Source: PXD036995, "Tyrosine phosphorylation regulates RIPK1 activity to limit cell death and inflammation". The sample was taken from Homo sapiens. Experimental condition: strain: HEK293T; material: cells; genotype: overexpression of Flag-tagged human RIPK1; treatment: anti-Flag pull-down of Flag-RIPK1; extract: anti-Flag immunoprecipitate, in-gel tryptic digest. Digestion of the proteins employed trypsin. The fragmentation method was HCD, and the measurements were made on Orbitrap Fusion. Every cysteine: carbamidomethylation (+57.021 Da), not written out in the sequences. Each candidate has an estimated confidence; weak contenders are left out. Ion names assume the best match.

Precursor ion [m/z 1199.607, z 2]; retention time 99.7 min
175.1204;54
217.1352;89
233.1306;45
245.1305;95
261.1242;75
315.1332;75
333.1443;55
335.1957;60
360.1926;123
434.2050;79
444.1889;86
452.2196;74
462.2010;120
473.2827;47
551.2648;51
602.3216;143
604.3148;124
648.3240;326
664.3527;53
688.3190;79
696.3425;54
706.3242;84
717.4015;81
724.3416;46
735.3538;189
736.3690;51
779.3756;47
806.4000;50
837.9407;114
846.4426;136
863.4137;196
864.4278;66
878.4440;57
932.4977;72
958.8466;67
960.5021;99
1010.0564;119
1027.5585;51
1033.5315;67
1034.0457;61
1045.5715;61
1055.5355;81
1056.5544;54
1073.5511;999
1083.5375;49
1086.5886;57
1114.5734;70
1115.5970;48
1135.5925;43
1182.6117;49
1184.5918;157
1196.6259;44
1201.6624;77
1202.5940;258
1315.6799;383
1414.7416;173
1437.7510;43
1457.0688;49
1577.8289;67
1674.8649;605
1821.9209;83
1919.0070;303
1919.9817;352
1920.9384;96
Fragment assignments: 335.1957 (y3) | 551.2648 (y5) | 648.3240 (y6) | 735.3538 (y7) | 806.4000 (y8) | 863.4137 (y9) | 1073.5511 (y11) | 1202.5940 (y12) | 1315.6799 (y13) | 1414.7416 (y14) | 1577.8289 (y15) | 1674.8649 (y16) | 837.9407 (y16^2) | 1821.9209 (y17) | 1919.0070 (y18) | 1033.5315 (y19^2) | 333.1443 (b4) | 724.3416 (b7) | 1055.5355 (y11-H2O) | 1184.5918 (y12-H2O) | 315.1332 (b4-H2O) | 462.2010 (b5-H2O) | 706.3242 (b7-H2O) | 696.3425 (a7) | 217.1352 (int. FP-CO) | 233.1306 (int. PY-CO) | 245.1305 (int. FP) | 261.1242 (int. PY) | 360.1926 (int. PYV) | 602.3216 (int. PYVLE) | 604.3148 (int. PFPYV) | 717.4015 (int. PFPYVL)
Best hit: STGSFPFPYVLEPLGASPSETSK
Probability: 0.99
Mods: none
Elemental formula: C110H164N24O36
Intensity explained: 69%
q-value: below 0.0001
Species: Homo sapiens
Measured neutral mass: 2397.199 Da